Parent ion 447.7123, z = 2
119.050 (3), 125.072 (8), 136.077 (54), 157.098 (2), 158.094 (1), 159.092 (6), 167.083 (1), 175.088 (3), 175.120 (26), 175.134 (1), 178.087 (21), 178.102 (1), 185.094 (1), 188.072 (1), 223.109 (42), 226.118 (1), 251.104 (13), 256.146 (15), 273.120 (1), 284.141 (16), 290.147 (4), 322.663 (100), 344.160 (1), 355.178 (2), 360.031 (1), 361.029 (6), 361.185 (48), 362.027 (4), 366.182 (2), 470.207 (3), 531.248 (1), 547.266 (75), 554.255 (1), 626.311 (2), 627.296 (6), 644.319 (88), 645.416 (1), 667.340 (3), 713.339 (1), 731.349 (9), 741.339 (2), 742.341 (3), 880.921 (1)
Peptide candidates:
1) YSPWADR [99%]
Mods: none
Chemical formula: C41H55N11O12
Calculated mass: 893.4032 Da
Precursor mass error: +7.7 ppm
Cleavages seen: 6 of 6
Protein match: BAR/IMD domain-containing adapter protein 2 (BAIAP2, Q9UQB8)
Protein positions: 310-316
Observed mass: 893.410 Da
Stretches of unproven order: none
Annotated peaks:
Y immonium	136.077
int(SP-CO)	157.098
y(1)-NH3	158.094
W immonium	159.092
int(SP-H2O)	167.083
y(1)	175.120
int(SP)	185.094
a(2)	223.109
b(2)	251.104
int(PW-CO)	256.146
y(2)-NH3	273.120
int(PW)	284.141
y(2)	290.147
y(5)++	322.663
y(3)-NH3	344.160
int(PWA)	355.178
y(3)	361.185
y(6)++	366.182
int(PWAD)	470.207
y(4)	547.266
y(5)-H2O	626.311
y(5)-NH3	627.296
y(5)	644.319
y(6)-H2O	713.339
y(6)	731.349

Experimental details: Organism of origin: Homo sapiens. Peptide fragmentation: HCD.